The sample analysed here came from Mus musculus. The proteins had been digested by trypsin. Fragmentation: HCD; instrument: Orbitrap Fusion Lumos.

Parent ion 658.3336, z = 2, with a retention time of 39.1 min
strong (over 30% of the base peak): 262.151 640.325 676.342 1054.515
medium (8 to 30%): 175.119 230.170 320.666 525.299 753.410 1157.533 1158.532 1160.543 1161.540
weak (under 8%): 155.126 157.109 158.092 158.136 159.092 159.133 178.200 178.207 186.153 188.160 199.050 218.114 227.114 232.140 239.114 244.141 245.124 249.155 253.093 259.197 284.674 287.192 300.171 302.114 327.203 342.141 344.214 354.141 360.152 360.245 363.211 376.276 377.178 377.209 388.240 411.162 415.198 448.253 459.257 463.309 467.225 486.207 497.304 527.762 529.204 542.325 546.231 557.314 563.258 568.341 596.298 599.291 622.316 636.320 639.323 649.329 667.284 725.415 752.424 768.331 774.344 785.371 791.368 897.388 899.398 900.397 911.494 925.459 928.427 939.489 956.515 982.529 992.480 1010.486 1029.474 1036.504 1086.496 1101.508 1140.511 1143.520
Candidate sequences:
- [TMT6plex]-GTHDLWDSR (near certain)
Modified residues: a TMT 6/10/11-plex tag on the N-terminus; Monoisotopic mass: 1314.6520 Da; Precursor error: +0.5 ppm; Intensity explained: 73%; Order not fixed by the main ion series: none
Marked peaks: y2+ at 262.151 | b4+ at 640.325 | b7+ at 1054.515 | y5+ at 676.342 | b4++ at 320.666 | b5+ at 753.410 | y1+ at 175.119 | tag ion at 230.170 | b3+ at 525.299 | b2+ at 388.240 | y2-NH3+ at 245.124 | a3+ at 497.304 | b7++ at 527.762 | immonium W at 159.092 | b6+ at 939.489 | b1+ at 287.192 | y6+ at 791.368 | y1-NH3+ at 158.092 | a6+ at 911.494 | a2+ at 360.245 | y7+ at 928.427 | b5++ at 377.209 | a5+ at 725.415 | y8+ at 1029.474 | precursor-H2O++ at 649.329 | int HD at 253.093 | y2-H2O+ at 244.141 | y4+ at 563.258 | y3+ at 377.178 | y3-NH3+ at 360.152 | y4-NH3+ at 546.231 | b7-H2O+ at 1036.504 | int WD at 302.114 | a1+ at 259.197 | int TH at 239.114 | b4-H2O+ at 622.316 | int THD at 354.141 | y6-NH3+ at 774.344 | int LW at 300.171 | int DLW at 415.198 | int THDL at 467.225 | y1-H2O+ at 157.109